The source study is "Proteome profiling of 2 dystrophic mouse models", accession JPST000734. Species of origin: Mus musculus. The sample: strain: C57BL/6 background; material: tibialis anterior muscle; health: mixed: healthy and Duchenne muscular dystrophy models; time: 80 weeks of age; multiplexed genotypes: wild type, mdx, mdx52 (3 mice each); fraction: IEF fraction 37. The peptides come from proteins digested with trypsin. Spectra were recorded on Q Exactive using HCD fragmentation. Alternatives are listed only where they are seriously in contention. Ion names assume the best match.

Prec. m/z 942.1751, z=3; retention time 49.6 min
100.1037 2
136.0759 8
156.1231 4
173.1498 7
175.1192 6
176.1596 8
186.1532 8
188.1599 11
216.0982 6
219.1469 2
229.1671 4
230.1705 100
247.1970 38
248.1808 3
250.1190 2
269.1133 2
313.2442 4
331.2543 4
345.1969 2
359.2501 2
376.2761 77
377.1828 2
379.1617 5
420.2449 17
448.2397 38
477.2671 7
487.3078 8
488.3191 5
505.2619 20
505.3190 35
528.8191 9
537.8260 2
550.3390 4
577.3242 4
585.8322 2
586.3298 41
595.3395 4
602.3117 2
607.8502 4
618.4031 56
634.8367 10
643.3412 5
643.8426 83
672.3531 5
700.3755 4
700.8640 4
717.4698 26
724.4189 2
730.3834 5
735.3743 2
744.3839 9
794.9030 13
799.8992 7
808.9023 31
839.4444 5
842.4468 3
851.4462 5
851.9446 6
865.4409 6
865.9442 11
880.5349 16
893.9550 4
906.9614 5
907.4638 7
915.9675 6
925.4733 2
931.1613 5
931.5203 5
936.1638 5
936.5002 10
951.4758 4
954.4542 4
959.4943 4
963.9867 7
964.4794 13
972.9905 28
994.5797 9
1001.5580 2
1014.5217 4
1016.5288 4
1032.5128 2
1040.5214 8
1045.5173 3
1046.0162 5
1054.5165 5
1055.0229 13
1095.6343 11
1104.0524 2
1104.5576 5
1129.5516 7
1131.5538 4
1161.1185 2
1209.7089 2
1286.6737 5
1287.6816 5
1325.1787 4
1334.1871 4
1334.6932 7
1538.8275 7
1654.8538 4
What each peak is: 376.2761: y1+ | 505.3190: y2+ | 618.4031: y3+ | 717.4698: y4+ | 880.5349: y5+ | 994.5797: y6+ | 1095.6343: y7+ | 1538.8275: y12+ | 448.2397: b1+ | 505.2619: b2+ | 602.3117: b3+ | 528.8191: b5++ | 586.3298: b6++ | 1286.6737: b7+ | 643.8426: b7++ | 672.3531: b8++ | 700.8640: b9++ | 744.3839: b10++ | 808.9023: b11++ | 865.4409: b12++ | 915.9675: b13++ | 972.9905: b14++ | 1054.5165: b15++ | 1104.0524: b16++ | 359.2501: y1-NH3+ | 487.3078: y2-H2O+ | 577.3242: b6-H2O++ | 634.8367: b7-H2O++ | 735.3743: b10-H2O++ | 799.8992: b11-H2O++ | 906.9614: b13-H2O++ | 963.9867: b14-H2O++ | 964.4794: b14-NH3++ | 1045.5173: b15-H2O++ | 1046.0162: b15-NH3++ | 420.2449: a1+ | 477.2671: a2+ | 936.1638: prec-H2O+++ | 936.5002: prec-NH3+++ | 216.0982: int TN | 377.1828: int NYV | 379.1617: int TNY | 839.4444: int PPK(+229.16)DDG | 136.0759: imm(Y) | 230.1705: tag ion | 865.9442: b12++ isotope | 907.4638: b13-H2O++ isotope | 1055.0229: b15++ isotope | 1287.6816: b7+ isotope
ID: (+229.16)-W(+31.99)GPPK(+229.16)DDGGSEITNYVLEK(+229.16)
Match confidence: 0.90
Modified residues: a TMT 6/10/11-plex tag on the N-terminus, dioxidation on W1, a TMT 6/10/11-plex tag on K5 and a TMT 6/10/11-plex tag on K19
Formula: C118[13C]12H201N26[15N]3O40
Monoisotopic mass: 2823.4899 Da
Explained intensity: 76%
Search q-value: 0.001
Precursor neutral mass: 2823.503 Da
Stretches of unproven order: P4-K5